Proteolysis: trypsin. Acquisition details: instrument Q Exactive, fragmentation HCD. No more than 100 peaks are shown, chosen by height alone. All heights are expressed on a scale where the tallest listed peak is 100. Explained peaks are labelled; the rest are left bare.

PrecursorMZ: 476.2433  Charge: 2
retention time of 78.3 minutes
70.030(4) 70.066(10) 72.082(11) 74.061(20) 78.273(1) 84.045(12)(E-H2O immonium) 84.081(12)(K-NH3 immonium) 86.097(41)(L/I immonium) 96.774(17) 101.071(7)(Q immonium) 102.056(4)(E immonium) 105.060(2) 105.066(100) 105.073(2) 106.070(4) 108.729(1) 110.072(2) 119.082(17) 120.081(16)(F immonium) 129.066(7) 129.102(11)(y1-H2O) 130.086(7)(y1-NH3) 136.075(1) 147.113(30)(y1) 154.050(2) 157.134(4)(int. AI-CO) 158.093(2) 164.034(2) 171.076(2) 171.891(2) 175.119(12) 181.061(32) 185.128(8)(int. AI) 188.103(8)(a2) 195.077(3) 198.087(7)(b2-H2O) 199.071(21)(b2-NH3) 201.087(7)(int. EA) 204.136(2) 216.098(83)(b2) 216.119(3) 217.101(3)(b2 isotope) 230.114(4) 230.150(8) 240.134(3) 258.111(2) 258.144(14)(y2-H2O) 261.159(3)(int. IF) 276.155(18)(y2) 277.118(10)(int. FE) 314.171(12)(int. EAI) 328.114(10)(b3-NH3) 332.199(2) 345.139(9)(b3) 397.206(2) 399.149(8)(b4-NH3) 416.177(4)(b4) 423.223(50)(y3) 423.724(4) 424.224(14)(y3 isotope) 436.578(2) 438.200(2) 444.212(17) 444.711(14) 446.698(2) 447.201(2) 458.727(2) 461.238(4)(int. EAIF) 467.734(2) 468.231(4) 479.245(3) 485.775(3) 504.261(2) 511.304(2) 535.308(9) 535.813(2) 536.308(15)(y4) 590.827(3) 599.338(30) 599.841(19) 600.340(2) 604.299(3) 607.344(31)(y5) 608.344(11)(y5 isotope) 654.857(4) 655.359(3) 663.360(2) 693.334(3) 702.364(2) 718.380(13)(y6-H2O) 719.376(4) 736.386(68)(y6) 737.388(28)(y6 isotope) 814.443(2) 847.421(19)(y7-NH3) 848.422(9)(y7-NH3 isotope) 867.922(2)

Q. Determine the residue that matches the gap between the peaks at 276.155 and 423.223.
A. The residue matching the gap of 147.068 is phenylalanine (F), residue mass 147.068.

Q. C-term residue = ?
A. The residue is lysine (K).

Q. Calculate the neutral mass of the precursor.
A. The expression (m/z − 1.00728) × 2 evaluates to 950.472 Da.

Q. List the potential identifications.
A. SQEAIFEK
Chance of being right: 99%

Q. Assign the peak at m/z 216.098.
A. m/z 216.098 is due to b2, that is, the first 2 residues (SQ), charge 1+.